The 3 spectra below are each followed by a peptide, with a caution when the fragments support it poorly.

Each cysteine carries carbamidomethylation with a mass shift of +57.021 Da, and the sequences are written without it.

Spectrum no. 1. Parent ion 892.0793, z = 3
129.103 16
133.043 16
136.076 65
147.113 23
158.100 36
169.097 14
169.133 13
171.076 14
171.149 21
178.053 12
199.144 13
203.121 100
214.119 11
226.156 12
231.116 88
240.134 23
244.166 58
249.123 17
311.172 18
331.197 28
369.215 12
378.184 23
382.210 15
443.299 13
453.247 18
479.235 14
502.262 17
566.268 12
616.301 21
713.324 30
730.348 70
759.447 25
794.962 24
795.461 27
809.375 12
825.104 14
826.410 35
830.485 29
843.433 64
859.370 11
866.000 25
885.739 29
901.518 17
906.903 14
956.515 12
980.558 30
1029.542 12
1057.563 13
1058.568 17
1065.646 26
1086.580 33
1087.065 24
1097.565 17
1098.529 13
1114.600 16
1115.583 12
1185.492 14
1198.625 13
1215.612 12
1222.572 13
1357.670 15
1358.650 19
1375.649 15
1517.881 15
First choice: unidentified

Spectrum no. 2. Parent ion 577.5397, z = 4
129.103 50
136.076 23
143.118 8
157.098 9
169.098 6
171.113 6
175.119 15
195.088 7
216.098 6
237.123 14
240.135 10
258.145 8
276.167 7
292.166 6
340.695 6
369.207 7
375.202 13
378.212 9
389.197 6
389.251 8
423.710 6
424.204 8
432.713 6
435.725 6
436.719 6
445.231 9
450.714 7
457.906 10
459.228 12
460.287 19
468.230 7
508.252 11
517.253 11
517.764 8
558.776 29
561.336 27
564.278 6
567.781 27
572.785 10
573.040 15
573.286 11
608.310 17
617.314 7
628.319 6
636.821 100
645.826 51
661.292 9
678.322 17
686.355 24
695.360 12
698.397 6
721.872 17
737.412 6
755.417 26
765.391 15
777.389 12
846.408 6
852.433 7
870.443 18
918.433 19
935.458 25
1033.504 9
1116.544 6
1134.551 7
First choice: unassigned

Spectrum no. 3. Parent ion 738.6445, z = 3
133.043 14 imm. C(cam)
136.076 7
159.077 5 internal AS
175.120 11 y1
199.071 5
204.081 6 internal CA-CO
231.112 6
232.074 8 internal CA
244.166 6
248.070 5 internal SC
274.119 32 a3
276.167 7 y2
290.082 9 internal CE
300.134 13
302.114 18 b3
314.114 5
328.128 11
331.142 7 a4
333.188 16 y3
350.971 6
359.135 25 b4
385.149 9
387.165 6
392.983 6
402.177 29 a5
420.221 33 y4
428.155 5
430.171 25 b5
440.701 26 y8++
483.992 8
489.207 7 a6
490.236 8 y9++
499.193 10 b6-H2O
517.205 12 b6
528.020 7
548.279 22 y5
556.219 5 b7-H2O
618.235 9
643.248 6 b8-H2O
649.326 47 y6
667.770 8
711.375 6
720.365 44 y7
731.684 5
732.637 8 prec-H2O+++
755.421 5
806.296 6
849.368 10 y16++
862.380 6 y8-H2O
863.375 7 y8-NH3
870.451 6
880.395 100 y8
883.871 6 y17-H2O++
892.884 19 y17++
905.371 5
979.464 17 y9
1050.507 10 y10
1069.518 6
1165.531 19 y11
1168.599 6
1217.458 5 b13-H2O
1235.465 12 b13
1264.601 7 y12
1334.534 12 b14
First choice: D[Dehydrated]GFGASGSCEVDAVCATQSGTR, 0.85

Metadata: The peptides come from proteins digested with trypsin. Run on Q Exactive Plus, fragmented with HCD.